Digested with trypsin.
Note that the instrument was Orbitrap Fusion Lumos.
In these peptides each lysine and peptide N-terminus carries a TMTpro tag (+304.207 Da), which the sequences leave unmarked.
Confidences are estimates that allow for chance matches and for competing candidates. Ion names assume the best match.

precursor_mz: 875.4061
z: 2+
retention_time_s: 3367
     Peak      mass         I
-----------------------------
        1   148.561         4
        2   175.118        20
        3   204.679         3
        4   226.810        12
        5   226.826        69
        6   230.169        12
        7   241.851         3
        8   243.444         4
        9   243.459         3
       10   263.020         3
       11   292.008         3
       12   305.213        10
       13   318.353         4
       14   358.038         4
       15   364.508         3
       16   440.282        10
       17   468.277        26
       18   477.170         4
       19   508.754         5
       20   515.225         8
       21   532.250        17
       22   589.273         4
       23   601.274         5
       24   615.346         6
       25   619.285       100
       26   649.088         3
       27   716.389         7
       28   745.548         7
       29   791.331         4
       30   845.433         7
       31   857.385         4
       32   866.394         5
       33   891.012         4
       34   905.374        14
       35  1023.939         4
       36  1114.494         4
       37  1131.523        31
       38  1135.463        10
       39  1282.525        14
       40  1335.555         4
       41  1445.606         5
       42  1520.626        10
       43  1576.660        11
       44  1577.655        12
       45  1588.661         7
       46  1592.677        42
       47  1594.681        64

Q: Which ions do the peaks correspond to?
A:
175.118 y1 +R
532.250 y4 +PME
619.285 y5 +S
791.331 y7 +GD
905.374 y8 +N
1135.463 y10 +TE
1282.525 y11 +F
468.277 b1 +Y
615.346 b2 +F
716.389 b3 +T
845.433 b4 +E
1131.523 b7 +NGD
515.225 y4-NH3
601.274 y5-H2O
1114.494 b7-NH3
440.282 a1
866.394 precursor-H2O^2+
305.213 whole tag

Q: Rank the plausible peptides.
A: YFTENGDSPMER (99%)

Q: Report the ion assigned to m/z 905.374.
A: The peak at m/z 905.374 is y8: the last 8 residues (NGDSPMER), charge 1+.

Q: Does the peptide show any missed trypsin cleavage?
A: No missed cleavages.

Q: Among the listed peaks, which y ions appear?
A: y1, y4, y5, y7, y8, y10 and y11.

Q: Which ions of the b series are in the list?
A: b1, b2, b3, b4 and b7.